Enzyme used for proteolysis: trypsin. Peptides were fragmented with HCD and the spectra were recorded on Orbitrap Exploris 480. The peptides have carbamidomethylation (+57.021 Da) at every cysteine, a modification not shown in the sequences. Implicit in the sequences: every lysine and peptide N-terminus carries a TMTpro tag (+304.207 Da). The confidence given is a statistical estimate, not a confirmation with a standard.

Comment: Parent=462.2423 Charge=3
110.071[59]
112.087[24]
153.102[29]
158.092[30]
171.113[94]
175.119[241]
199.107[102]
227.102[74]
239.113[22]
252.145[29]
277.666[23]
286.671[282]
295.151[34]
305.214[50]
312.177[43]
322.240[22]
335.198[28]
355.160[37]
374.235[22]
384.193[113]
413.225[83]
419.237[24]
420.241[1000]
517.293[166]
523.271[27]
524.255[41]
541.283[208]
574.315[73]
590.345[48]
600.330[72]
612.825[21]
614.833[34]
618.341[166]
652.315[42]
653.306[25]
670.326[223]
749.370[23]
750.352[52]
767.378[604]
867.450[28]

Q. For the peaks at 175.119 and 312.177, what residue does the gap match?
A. A gap of 137.058 fits histidine (H), residue mass 137.059.

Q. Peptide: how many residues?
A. The peptide is 9 residues long.

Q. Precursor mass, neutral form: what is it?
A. (m/z − 1.00728) × 3 = 1383.705 Da.

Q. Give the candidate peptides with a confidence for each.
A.
1) DPTPEQTHR (firm, 99%)

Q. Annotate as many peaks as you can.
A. 110.071 -> imm H; 112.087 -> imm R-NH3; 158.092 -> y1-NH3; 171.113 -> internal PT-CO; 175.119 -> y1; 199.107 -> internal PT; 227.102 -> internal PE; 239.113 -> internal TH; 295.151 -> y2-NH3; 305.214 -> tag ion; 312.177 -> y2; 355.160 -> internal PEQ; 384.193 -> y6^2; 413.225 -> y3; 420.241 -> b1; 517.293 -> b2; 523.271 -> y4-H2O; 524.255 -> y4-NH3; 541.283 -> y4; 590.345 -> a3; 600.330 -> b3-H2O; 618.341 -> b3; 652.315 -> y5-H2O; 670.326 -> y5; 749.370 -> y6-H2O; 750.352 -> y6-NH3; 767.378 -> y6

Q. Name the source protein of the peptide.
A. Alpha-2-antiplasmin (SERPINF2, P08697), residues 73 to 81.